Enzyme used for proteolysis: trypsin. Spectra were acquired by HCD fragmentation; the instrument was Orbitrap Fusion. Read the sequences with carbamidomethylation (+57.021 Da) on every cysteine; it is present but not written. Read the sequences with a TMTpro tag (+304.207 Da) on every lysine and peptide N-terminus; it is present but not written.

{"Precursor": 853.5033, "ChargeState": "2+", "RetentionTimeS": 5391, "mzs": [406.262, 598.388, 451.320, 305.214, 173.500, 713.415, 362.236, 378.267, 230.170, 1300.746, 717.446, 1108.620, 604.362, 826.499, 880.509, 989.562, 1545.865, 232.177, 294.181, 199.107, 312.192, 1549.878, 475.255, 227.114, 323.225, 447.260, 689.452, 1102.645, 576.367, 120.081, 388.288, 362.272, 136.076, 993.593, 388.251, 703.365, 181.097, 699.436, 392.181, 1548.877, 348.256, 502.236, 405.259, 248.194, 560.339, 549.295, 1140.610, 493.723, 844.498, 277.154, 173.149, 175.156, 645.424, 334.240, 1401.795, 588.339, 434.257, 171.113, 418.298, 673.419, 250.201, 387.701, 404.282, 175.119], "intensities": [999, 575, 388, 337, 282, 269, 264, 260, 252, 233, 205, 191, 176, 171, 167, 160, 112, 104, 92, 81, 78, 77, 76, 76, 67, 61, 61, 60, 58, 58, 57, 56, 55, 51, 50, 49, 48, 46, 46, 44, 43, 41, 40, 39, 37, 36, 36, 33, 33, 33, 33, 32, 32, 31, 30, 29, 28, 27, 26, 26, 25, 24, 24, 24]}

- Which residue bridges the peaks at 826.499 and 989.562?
  The residue matching the gap of 163.063 is tyrosine (Y), residue mass 163.063.

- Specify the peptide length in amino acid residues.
  The peptide has 9 residues.

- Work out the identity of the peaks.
  451.32 -> y1; 598.39 -> y2; 713.42 -> y3; 826.50 -> y4; 989.56 -> y5; 1102.65 -> y6; 1300.75 -> y8; 406.26 -> b1; 604.36 -> b3; 717.45 -> b4; 880.51 -> b5; 993.59 -> b6; 1108.62 -> b7; 699.44 -> b4-H2O; 378.27 -> a1; 576.37 -> a3; 689.45 -> a4; 844.50 -> precursor-H2O++; 171.11 -> int PT-CO; 181.10 -> int PT-H2O; 199.11 -> int PT; 277.15 -> int LY; 294.18 -> int PTL-H2O; 312.19 -> int PTL; 392.18 -> int YLD; 475.26 -> int PTLY; 588.34 -> int PTLYL; 703.37 -> int PTLYLD; 120.08 -> immonium F; 136.08 -> immonium Y; 305.21 -> whole tag

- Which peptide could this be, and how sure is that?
  TPTLYLDFK
Assignment confidence: almost certain, 99%

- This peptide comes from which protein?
  Pirin (Pir, Q5M827), residues 167 to 175.

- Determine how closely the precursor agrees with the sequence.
  The m/z calculates to 853.5047, so the error is -1.6 ppm.

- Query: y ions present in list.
  y1, y2, y3, y4, y5, y6 and y8.